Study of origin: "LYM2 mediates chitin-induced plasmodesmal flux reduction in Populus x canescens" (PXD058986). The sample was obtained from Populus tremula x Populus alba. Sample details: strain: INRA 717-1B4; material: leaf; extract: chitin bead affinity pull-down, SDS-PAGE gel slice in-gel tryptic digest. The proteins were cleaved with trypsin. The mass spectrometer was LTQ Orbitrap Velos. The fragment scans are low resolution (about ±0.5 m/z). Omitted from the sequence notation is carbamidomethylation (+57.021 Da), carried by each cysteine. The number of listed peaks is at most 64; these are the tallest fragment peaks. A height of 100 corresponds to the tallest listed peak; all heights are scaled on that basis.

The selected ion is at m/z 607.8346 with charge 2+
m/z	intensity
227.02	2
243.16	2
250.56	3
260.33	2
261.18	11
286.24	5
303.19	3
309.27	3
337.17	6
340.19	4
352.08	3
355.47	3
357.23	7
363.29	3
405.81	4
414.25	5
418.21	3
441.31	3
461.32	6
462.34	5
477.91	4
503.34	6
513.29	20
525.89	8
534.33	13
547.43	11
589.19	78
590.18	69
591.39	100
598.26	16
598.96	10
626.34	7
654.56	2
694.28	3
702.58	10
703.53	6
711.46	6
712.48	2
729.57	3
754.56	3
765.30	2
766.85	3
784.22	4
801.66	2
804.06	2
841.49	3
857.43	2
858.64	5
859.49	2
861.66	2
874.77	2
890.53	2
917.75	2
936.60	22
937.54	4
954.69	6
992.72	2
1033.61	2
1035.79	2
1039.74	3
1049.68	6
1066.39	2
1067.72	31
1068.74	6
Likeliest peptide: (fo)-TVGAGVIQSIIE
P(correct): 0.75
Next best: T(fo)VGAGVIQSIIE (0.10)
Precursor neutral mass: 1213.655 Da
Peak identities (first sequence): 243.16 (y2-H2O), 261.18 (y2), 286.24 (b3), 357.23 (b4), 414.25 (b5), 461.32 (y4), 513.29 (b6), 589.19 (y5), 598.96 (precursor-H2O++), 626.34 (b7), 702.58 (y6), 703.53 (y6 13C), 754.56 (b8), 858.64 (y8), 859.49 (y8 13C), 936.60 (b10-H2O), 954.69 (b10), 1049.68 (b11-H2O), 1067.72 (b11)